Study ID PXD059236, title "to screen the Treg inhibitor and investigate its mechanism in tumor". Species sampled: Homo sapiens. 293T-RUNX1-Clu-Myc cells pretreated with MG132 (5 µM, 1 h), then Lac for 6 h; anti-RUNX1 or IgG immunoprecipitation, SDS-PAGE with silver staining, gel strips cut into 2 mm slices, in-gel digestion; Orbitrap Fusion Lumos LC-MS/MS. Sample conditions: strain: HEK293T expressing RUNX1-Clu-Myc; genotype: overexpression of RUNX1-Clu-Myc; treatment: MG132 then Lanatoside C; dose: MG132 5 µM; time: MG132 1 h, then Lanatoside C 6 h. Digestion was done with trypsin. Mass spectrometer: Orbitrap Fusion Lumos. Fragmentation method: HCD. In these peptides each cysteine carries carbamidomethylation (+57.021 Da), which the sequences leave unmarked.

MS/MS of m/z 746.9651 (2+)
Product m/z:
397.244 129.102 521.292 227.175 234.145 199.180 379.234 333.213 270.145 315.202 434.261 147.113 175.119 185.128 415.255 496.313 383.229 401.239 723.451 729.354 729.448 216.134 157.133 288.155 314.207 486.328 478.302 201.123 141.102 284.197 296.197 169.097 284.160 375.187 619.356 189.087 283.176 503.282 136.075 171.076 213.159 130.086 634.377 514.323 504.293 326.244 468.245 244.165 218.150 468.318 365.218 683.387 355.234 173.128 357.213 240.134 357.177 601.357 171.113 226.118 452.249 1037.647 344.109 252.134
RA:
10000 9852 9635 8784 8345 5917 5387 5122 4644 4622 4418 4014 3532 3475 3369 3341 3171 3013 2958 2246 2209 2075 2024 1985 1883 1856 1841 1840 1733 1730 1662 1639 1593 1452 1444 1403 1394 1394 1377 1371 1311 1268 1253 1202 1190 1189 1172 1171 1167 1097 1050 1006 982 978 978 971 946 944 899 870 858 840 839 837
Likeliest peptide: ALVATPGKKGAAIPAK (probable)
Modifications: none | Monoisotopic mass: 1491.9137 Da | Precursor error: +1.3 ppm | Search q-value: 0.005 | Source protein: Nucleolin (NCL, P19338) | Position in protein: 117-132 | Observed mass: 1491.916 Da | Order not shown by the fragments: A1-L2, P6-I13
Peak labels:
129.102 → y1-18
130.086 → y1-17
147.113 → y1
157.133 → a2
185.128 → b2
201.123 → y2-17
218.150 → y2
284.197 → b3
315.202 → y3
355.234 → b4
1037.647 → y11